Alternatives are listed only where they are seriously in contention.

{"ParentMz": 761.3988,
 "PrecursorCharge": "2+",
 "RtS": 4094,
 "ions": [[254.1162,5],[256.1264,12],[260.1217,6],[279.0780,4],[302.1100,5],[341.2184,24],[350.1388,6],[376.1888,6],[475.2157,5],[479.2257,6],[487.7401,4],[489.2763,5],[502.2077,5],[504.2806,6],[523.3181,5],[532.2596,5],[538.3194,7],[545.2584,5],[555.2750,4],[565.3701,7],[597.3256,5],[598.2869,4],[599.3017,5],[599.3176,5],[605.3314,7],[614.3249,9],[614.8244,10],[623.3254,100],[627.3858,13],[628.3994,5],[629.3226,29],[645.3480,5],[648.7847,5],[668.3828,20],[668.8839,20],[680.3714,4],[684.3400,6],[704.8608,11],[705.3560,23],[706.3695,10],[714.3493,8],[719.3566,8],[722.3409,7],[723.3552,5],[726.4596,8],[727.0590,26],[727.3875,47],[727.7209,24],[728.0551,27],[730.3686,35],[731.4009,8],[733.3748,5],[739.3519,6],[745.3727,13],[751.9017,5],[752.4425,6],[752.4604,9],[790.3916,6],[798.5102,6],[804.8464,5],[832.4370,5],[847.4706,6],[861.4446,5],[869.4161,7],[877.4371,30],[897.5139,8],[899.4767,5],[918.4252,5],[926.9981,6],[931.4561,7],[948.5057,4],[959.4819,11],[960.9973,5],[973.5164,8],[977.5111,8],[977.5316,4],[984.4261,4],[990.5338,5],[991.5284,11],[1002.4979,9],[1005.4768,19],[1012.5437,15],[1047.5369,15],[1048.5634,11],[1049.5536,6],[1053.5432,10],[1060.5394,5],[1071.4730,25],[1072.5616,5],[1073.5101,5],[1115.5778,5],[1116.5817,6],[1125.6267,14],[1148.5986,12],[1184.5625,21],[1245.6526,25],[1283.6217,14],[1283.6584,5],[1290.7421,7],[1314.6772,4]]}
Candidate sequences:
- IYPTGLFTPELDR - near certain, 99%
Modifications: none
Chemical formula: C71H108N16O21
Theoretical neutral mass: 1520.7875 Da
Error: -2.9 ppm
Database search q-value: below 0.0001
Organism: Homo sapiens
Order taken from the database: G5-L6, E10-R13
Peak identities:
* 256.1264 = int(PTG)
* 475.2157 = int(FTPE)
* 614.3249 = y11-H2O^2
* 614.8244 = y11-NH3^2
* 623.3254 = y11^2
* 629.3226 = y5
* 645.3480 = b6
* 704.8608 = y12^2
* 730.3686 = y6
* 877.4371 = y7
* 973.5164 = y8-NH3
* 990.5338 = b9
* 1047.5369 = y9
* 1148.5986 = y10
* 1245.6526 = y11

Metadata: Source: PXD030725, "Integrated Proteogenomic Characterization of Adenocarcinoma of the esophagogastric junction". The sample originates from Homo sapiens. The sample: material: esophagogastric junction tissue. Digestion of the proteins employed trypsin. The experiment used autoflex as its mass spectrometer.